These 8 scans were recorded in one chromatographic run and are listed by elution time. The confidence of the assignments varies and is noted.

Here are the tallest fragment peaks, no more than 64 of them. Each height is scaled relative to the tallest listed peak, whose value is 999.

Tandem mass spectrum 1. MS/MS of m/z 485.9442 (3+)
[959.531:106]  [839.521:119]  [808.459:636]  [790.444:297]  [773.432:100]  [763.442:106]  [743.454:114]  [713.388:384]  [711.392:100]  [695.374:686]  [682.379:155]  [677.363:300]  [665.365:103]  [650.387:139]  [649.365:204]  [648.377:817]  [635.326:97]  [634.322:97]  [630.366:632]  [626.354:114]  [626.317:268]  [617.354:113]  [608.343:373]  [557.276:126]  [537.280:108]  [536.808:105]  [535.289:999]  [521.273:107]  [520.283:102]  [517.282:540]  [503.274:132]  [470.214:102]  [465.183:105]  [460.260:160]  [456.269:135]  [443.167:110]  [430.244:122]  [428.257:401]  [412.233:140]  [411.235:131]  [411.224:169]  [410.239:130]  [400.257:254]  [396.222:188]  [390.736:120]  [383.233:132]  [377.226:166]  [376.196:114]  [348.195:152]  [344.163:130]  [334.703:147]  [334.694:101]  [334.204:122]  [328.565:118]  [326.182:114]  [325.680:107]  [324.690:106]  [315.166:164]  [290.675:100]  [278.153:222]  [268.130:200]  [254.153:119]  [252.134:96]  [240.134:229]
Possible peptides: none found

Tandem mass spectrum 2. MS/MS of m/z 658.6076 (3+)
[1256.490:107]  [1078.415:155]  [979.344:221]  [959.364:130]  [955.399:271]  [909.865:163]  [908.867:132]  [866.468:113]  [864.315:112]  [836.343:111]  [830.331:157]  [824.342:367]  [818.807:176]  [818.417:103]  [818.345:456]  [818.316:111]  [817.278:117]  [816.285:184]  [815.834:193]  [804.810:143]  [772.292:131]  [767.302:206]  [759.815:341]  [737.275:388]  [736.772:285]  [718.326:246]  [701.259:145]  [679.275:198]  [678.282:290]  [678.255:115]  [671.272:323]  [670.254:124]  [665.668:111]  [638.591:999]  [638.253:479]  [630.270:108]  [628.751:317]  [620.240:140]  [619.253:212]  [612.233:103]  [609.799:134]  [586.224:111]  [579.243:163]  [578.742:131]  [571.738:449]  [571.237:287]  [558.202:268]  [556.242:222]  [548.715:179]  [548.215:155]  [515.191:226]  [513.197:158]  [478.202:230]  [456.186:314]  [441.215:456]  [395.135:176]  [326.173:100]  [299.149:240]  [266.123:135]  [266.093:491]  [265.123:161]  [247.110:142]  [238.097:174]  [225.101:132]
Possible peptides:
  GT(-h2o)WEYVDGEHFDDYMK 85%
  something unlisted 15%
Matched peaks:
[1256.490:107][y10]  [1078.415:155][unknown]  [979.344:221][unknown]  [959.364:130][unknown]  [955.399:271][y7]  [909.865:163][unknown]  [908.867:132][y14-NH3++]  [866.468:113][unknown]  [864.315:112][unknown]  [836.343:111][unknown]  [830.331:157][unknown]  [824.342:367][y13++]  [818.807:176][unknown]  [818.417:103][unknown]  [818.345:456][y6]  [818.316:111][unknown]  [817.278:117][unknown]  [816.285:184][unknown]  [815.834:193][y13-NH3++]  [804.810:143][unknown]  [772.292:131][unknown]  [767.302:206][b13++]  [759.815:341][y12++]  [737.275:388][unknown]  [736.772:285][unknown]  [718.326:246][b6]  [701.259:145][unknown]  [679.275:198][unknown]  [678.282:290][y11++]  [678.255:115][unknown]  [671.272:323][y5]  [670.254:124][unknown]  [665.668:111][unknown]  [638.591:999][unknown]  [638.253:479][unknown]  [630.270:108][unknown]  [628.751:317][y10++]  [620.240:140][y10-NH3++]  [619.253:212][b5]  [612.233:103][unknown]  [609.799:134][unknown]  [586.224:111][unknown]  [579.243:163][b10++ isotope]  [578.742:131][b10++]  [571.738:449][unknown]  [571.237:287][y9++]  [558.202:268][unknown]  [556.242:222][y4]  [548.715:179][unknown]  [548.215:155][unknown]  [515.191:226][internal HFDD]  [513.197:158][unknown]  [478.202:230][y7++]  [456.186:314][b4]  [441.215:456][y3]  [395.135:176][unknown]  [326.173:100][unknown]  [299.149:240][a3]  [266.123:135][unknown]  [266.093:491][unknown]  [265.123:161][unknown]  [247.110:142][unknown]  [238.097:174][unknown]  [225.101:132][unknown]

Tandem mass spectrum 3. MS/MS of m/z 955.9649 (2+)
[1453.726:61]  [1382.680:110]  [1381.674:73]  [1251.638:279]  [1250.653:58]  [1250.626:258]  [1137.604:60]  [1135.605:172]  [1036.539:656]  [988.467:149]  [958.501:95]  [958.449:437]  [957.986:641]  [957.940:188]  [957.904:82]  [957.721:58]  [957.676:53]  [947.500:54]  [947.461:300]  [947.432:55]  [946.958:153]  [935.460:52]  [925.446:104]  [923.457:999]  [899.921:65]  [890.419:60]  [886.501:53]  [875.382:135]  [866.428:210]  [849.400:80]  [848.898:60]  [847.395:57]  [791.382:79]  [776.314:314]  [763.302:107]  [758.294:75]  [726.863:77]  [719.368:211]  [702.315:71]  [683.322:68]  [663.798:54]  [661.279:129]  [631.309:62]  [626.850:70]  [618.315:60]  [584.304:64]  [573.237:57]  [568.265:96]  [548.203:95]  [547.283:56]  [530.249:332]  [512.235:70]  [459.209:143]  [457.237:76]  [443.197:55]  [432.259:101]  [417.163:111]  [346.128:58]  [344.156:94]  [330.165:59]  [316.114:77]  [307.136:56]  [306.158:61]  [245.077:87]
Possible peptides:
  LTDEAMDVLGFTADEK(fo)K 70%
  LTDEAMDVLGFT(fo)ADEKK 5%
  something unlisted 25%
The peaks do not settle the modification site.
Matched peaks, assuming the first:
[1453.726:61][unknown]  [1382.680:110][y12 isotope]  [1381.674:73][y12]  [1251.638:279][y11 isotope]  [1250.653:58][unknown]  [1250.626:258][y11]  [1137.604:60][unknown]  [1135.605:172][y10]  [1036.539:656][y9]  [988.467:149][b9]  [958.501:95][unknown]  [958.449:437][unknown]  [957.986:641][unknown]  [957.940:188][unknown]  [957.904:82][unknown]  [957.721:58][unknown]  [957.676:53][unknown]  [947.500:54][unknown]  [947.461:300][parent-H2O++ isotope]  [947.432:55][parent-NH3++]  [946.958:153][parent-H2O++]  [935.460:52][unknown]  [925.446:104][unknown]  [923.457:999][y8]  [899.921:65][unknown]  [890.419:60][y16-H2O++]  [886.501:53][unknown]  [875.382:135][b8]  [866.428:210][y7]  [849.400:80][y7-NH3]  [848.898:60][y15++]  [847.395:57][a8]  [791.382:79][y14++]  [776.314:314][b7]  [763.302:107][unknown]  [758.294:75][b7-H2O]  [726.863:77][y13++]  [719.368:211][y6]  [702.315:71][unknown]  [683.322:68][unknown]  [663.798:54][unknown]  [661.279:129][b6]  [631.309:62][unknown]  [626.850:70][unknown]  [618.315:60][y5]  [584.304:64][unknown]  [573.237:57][unknown]  [568.265:96][unknown]  [548.203:95][unknown]  [547.283:56][unknown]  [530.249:332][b5]  [512.235:70][b5-H2O]  [459.209:143][b4]  [457.237:76][unknown]  [443.197:55][unknown]  [432.259:101][unknown]  [417.163:111][internal TDEA]  [346.128:58][internal TDE]  [344.156:94][unknown]  [330.165:59][b3]  [316.114:77][internal DEA]  [307.136:56][unknown]  [306.158:61][unknown]  [245.077:87][internal DE]

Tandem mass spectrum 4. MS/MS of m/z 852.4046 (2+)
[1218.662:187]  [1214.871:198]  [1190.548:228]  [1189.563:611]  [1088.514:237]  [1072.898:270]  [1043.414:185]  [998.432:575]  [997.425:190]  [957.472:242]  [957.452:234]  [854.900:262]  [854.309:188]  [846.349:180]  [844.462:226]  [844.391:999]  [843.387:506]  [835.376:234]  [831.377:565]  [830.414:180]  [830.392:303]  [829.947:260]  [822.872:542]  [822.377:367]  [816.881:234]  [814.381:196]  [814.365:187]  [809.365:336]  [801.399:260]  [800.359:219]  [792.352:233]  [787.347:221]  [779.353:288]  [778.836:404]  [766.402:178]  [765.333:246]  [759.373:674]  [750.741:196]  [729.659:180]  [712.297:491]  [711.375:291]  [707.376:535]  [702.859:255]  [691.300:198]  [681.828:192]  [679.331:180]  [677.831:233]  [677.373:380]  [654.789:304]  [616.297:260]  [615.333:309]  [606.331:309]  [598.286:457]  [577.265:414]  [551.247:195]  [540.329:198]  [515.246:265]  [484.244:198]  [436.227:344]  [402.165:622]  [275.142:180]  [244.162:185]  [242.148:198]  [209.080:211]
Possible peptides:
  ADNTLTMIDTGIGMTK with a sodium ion in place of a proton (+21.982 Da); the site is not settled 90%
Matched peaks:
[1218.662:187][unknown]  [1214.871:198][unknown]  [1190.548:228][unknown]  [1189.563:611][y11]  [1088.514:237][y10]  [1072.898:270][unknown]  [1043.414:185][unknown]  [998.432:575][unknown]  [997.425:190][b9]  [957.472:242][y9]  [957.452:234][unknown]  [854.900:262][unknown]  [854.309:188][unknown]  [846.349:180][unknown]  [844.462:226][unknown]  [844.391:999][y8]  [843.387:506][parent-H2O++]  [835.376:234][unknown]  [831.377:565][unknown]  [830.414:180][unknown]  [830.392:303][unknown]  [829.947:260][unknown]  [822.872:542][unknown]  [822.377:367][unknown]  [816.881:234][y15++]  [814.381:196][unknown]  [814.365:187][unknown]  [809.365:336][unknown]  [801.399:260][unknown]  [800.359:219][unknown]  [792.352:233][unknown]  [787.347:221][unknown]  [779.353:288][unknown]  [778.836:404][unknown]  [766.402:178][unknown]  [765.333:246][unknown]  [759.373:674][y14++]  [750.741:196][unknown]  [729.659:180][unknown]  [712.297:491][unknown]  [711.375:291][unknown]  [707.376:535][y7]  [702.859:255][unknown]  [691.300:198][unknown]  [681.828:192][unknown]  [679.331:180][unknown]  [677.831:233][unknown]  [677.373:380][unknown]  [654.789:304][unknown]  [616.297:260][b6]  [615.333:309][unknown]  [606.331:309][y6]  [598.286:457][b6-H2O]  [577.265:414][unknown]  [551.247:195][unknown]  [540.329:198][unknown]  [515.246:265][b5]  [484.244:198][unknown]  [436.227:344][y4]  [402.165:622][b4]  [275.142:180][unknown]  [244.162:185][unknown]  [242.148:198][unknown]  [209.080:211][unknown]

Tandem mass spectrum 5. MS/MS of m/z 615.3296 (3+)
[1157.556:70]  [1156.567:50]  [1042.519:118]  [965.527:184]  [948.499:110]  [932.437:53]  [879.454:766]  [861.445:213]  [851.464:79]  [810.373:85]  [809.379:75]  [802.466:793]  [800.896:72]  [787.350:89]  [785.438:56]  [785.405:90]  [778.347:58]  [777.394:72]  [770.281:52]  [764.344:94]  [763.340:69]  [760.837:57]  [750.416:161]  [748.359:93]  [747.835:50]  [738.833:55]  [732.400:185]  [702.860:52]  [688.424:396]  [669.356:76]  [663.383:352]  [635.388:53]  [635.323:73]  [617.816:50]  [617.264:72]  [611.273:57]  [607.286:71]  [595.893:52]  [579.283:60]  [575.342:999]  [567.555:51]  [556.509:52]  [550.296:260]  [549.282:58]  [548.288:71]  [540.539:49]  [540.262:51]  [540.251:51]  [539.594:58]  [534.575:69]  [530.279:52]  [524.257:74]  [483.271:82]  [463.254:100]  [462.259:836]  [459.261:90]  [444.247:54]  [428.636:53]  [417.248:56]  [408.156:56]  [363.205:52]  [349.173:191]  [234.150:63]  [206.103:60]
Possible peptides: no confident match

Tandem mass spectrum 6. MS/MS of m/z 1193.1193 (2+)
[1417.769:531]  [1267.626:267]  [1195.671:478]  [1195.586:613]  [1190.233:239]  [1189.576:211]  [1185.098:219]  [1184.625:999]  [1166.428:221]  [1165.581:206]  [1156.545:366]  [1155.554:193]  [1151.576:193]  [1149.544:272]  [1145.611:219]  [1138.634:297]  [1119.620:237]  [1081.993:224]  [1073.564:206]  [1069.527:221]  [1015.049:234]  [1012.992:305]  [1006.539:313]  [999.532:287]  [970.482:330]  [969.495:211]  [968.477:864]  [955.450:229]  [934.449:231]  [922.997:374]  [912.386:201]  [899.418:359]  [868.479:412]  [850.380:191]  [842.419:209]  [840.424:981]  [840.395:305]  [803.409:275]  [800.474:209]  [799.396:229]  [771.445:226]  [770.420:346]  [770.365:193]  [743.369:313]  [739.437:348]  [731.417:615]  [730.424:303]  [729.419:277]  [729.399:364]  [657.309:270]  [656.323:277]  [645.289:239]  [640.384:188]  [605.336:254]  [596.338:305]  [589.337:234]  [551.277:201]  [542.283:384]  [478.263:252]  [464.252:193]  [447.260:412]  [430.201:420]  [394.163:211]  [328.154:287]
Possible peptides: unidentified

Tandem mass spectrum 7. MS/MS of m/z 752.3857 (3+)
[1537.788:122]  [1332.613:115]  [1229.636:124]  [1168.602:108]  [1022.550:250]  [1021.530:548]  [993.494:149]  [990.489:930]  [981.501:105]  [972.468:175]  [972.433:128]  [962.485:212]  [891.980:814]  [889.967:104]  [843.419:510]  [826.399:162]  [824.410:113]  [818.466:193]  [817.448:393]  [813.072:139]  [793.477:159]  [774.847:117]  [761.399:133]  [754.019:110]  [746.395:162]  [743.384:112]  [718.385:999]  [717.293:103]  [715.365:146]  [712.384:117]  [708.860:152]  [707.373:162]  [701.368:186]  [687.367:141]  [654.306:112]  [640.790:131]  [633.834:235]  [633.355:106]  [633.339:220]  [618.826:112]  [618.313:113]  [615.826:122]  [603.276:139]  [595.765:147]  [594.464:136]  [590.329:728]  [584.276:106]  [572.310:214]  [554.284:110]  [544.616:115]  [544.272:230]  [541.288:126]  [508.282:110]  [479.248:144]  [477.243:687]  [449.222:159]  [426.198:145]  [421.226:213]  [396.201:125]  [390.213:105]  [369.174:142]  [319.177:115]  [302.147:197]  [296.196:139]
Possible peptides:
  TN(deam)GITNLQFPFGFVQLSTNR 90%
  TNGITN(deam)LQFPFGFVQLSTNR 5%
The peaks do not settle the modification site.
Matched peaks, assuming the first:
[1537.788:122][b14]  [1332.613:115][unknown]  [1229.636:124][unknown]  [1168.602:108][y10]  [1022.550:250][unknown]  [1021.530:548][y9]  [993.494:149][unknown]  [990.489:930][b9]  [981.501:105][unknown]  [972.468:175][b9-H2O]  [972.433:128][unknown]  [962.485:212][unknown]  [891.980:814][unknown]  [889.967:104][unknown]  [843.419:510][b8]  [826.399:162][b8-NH3]  [824.410:113][unknown]  [818.466:193][unknown]  [817.448:393][y7]  [813.072:139][unknown]  [793.477:159][unknown]  [774.847:117][unknown]  [761.399:133][unknown]  [754.019:110][unknown]  [746.395:162][parent-H2O+++]  [743.384:112][unknown]  [718.385:999][y6]  [717.293:103][unknown]  [715.365:146][b7]  [712.384:117][unknown]  [708.860:152][unknown]  [707.373:162][unknown]  [701.368:186][y6-NH3]  [687.367:141][a7]  [654.306:112][unknown]  [640.790:131][unknown]  [633.834:235][unknown]  [633.355:106][unknown]  [633.339:220][y11++]  [618.826:112][unknown]  [618.313:113][unknown]  [615.826:122][unknown]  [603.276:139][unknown]  [595.765:147][unknown]  [594.464:136][unknown]  [590.329:728][y5]  [584.276:106][b6-H2O]  [572.310:214][y5-H2O]  [554.284:110][unknown]  [544.616:115][unknown]  [544.272:230][unknown]  [541.288:126][unknown]  [508.282:110][unknown]  [479.248:144][unknown]  [477.243:687][y4]  [449.222:159][internal FPFG]  [426.198:145][unknown]  [421.226:213][unknown]  [396.201:125][unknown]  [390.213:105][y3]  [369.174:142][b4-H2O]  [319.177:115][unknown]  [302.147:197][unknown]  [296.196:139][unknown]

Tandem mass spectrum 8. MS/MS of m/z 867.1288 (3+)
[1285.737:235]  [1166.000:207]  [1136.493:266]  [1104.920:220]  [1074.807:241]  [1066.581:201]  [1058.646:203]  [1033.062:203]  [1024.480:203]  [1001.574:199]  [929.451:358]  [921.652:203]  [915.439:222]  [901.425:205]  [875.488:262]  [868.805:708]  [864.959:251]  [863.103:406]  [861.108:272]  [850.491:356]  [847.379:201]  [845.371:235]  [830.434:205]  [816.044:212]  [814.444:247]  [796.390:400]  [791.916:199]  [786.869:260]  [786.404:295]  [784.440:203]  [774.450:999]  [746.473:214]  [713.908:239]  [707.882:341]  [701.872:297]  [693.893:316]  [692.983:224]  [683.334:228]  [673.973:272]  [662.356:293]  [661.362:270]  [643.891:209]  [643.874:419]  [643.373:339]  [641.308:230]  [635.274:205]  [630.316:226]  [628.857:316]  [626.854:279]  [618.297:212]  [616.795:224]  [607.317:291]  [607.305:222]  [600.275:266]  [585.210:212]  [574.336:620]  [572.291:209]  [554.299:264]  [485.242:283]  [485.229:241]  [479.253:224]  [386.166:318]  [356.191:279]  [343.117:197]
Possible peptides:
  AENAVESLSLQATPMGLLLSWLGAK 90%
Matched peaks:
[1285.737:235][y12]  [1166.000:207][unknown]  [1136.493:266][unknown]  [1104.920:220][unknown]  [1074.807:241][unknown]  [1066.581:201][unknown]  [1058.646:203][unknown]  [1033.062:203][unknown]  [1024.480:203][unknown]  [1001.574:199][unknown]  [929.451:358][unknown]  [921.652:203][unknown]  [915.439:222][unknown]  [901.425:205][b9]  [875.488:262][unknown]  [868.805:708][unknown]  [864.959:251][unknown]  [863.103:406][unknown]  [861.108:272][unknown]  [850.491:356][unknown]  [847.379:201][unknown]  [845.371:235][unknown]  [830.434:205][unknown]  [816.044:212][unknown]  [814.444:247][unknown]  [796.390:400][b8-H2O]  [791.916:199][unknown]  [786.869:260][unknown]  [786.404:295][unknown]  [784.440:203][y15-H2O++]  [774.450:999][y7]  [746.473:214][unknown]  [713.908:239][unknown]  [707.882:341][unknown]  [701.872:297][unknown]  [693.893:316][y13++]  [692.983:224][unknown]  [683.334:228][unknown]  [673.973:272][unknown]  [662.356:293][unknown]  [661.362:270][y6]  [643.891:209][unknown]  [643.874:419][y12++ isotope]  [643.373:339][y12++]  [641.308:230][unknown]  [635.274:205][unknown]  [630.316:226][unknown]  [628.857:316][unknown]  [626.854:279][unknown]  [618.297:212][unknown]  [616.795:224][unknown]  [607.317:291][unknown]  [607.305:222][unknown]  [600.275:266][unknown]  [585.210:212][unknown]  [574.336:620][y5]  [572.291:209][unknown]  [554.299:264][unknown]  [485.242:283][unknown]  [485.229:241][b5]  [479.253:224][unknown]  [386.166:318][b4]  [356.191:279][unknown]  [343.117:197][unknown]

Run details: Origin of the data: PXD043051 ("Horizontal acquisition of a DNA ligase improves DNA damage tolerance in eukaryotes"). The biological source of the sample is Adineta vaga. The sample: material: whole animal soluble protein extract. enzyme=trypsin. MS/MS acquired on timsTOF Pro.